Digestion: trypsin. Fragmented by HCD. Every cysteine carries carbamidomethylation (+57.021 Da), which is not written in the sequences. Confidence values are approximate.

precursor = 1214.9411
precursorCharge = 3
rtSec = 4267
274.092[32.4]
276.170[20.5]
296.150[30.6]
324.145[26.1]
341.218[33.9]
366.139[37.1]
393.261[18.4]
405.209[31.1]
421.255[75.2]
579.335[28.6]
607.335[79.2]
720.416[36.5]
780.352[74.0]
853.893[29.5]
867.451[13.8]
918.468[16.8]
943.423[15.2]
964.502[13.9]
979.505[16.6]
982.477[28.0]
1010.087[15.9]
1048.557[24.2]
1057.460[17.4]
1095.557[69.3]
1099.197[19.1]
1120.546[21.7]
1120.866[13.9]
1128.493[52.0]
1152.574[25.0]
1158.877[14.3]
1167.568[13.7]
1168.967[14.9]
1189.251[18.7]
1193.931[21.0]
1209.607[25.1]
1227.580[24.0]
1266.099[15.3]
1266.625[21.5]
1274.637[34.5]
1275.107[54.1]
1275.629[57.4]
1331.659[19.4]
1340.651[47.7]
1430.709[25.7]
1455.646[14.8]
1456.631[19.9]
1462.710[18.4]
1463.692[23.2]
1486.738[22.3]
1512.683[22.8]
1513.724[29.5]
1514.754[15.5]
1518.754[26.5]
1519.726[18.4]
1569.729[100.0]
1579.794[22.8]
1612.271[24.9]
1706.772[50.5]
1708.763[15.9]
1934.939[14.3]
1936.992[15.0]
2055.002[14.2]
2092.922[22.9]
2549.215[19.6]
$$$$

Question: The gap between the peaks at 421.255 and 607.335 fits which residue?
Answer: The difference is 186.080, which corresponds to tryptophan (W), residue mass 186.079.

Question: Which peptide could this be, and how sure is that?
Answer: {"AVIHWIM(+15.99)DIPFVLSANLHGGDLVANYPYDETR": "confident"}

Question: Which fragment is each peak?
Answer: 276.170 y2, 296.150 internal HW-CO, 324.145 internal HW, 393.261 a4, 405.209 y3, 421.255 b4, 607.335 b5, 720.416 b6, 780.352 y6, 853.893 y15(2+), 867.451 b7, 943.423 y7, 982.477 b8, 1057.460 y8, 1095.557 b9, 1120.546 y29(3+), 1128.493 y9, 1152.574 y21(2+), 1227.580 y10, 1266.099 y23-NH3(2+), 1274.637 y23(2+), 1340.651 y11, 1486.738 y27-CH4SO(2+), 1512.683 y13, 1518.754 y27(2+), 1569.729 y14, 1706.772 y15